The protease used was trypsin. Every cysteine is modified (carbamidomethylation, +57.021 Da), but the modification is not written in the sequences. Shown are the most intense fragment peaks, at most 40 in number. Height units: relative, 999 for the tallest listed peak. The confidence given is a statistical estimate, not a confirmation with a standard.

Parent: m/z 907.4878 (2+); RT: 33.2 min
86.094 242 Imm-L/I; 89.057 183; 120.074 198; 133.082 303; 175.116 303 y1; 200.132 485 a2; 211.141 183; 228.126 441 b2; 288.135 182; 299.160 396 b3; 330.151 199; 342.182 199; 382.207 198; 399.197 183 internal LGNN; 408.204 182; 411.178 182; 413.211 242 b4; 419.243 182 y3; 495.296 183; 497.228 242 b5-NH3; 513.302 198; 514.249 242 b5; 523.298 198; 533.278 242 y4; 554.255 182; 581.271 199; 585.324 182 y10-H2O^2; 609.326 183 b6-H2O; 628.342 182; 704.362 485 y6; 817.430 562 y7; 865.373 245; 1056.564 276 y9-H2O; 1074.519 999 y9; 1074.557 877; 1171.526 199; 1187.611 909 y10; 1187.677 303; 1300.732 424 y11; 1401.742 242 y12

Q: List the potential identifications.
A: NLANTLIQELGNNPFR
Confidence: 99%

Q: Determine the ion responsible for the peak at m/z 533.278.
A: mz=533.278; ion=y4; description=the last 4 residues (NPFR), charge 1+